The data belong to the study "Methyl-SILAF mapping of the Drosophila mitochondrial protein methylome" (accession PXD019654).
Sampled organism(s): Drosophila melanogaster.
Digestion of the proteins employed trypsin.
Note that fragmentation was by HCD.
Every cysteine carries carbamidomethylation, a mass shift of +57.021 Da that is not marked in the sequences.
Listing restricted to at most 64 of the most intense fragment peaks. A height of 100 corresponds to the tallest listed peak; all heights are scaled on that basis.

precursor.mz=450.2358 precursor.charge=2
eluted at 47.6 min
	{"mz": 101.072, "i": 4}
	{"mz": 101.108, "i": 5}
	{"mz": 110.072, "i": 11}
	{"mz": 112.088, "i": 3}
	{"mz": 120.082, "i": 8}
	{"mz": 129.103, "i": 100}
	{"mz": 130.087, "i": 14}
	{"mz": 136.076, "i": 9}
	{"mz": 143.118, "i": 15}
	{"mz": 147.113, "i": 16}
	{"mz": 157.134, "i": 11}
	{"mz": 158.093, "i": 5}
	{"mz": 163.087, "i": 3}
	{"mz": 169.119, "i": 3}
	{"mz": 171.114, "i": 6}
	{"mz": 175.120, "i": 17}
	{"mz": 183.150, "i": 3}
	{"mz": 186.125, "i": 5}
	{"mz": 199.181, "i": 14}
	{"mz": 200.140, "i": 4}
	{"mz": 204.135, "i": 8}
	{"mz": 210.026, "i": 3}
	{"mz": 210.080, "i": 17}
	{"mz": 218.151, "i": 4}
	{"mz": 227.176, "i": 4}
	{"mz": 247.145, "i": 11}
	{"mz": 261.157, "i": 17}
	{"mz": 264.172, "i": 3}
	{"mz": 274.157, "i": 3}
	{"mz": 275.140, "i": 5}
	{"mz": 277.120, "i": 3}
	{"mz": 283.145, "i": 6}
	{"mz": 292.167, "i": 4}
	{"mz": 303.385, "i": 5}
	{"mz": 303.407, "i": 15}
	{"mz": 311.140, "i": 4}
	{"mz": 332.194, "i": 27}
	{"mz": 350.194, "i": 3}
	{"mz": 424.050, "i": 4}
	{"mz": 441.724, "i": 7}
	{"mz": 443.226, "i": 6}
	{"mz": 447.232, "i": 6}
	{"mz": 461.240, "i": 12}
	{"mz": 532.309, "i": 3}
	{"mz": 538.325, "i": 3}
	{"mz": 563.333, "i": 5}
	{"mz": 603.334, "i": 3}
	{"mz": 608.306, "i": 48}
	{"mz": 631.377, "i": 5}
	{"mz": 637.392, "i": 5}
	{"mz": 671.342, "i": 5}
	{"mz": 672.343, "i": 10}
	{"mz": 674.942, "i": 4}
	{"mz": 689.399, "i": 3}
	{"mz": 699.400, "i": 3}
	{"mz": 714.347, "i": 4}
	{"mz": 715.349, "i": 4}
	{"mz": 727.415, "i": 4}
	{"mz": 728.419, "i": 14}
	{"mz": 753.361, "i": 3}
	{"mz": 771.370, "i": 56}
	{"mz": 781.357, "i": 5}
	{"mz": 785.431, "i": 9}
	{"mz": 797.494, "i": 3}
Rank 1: KYFEAGGK, probability 99%
Modifications: none
Chemical formula: C42H62N10O12
Calculated monoisotopic mass: 898.4549 Da
Error: +2.4 ppm
Explained intensity: 56%
Protein's organism: Drosophila melanogaster
Precursor neutral mass: 898.457 Da
Termini: one end was not made by the enzyme
Peaks accounted for: y1 147.113 | y2 204.135 | y3 261.157 | y4 332.194 | y5 461.240 | y6 608.306 | y7 771.370 | b2 292.167 | b7 753.361 | y1-18 129.103 | y1-17 130.087 | y2-18 186.125 | y5-18 443.226 | b2-18 274.157 | b2-17 275.140 | a1 101.108 | a2 264.172 | prec-17(2+) 441.724 | imm. F 120.082 | imm. Y 136.076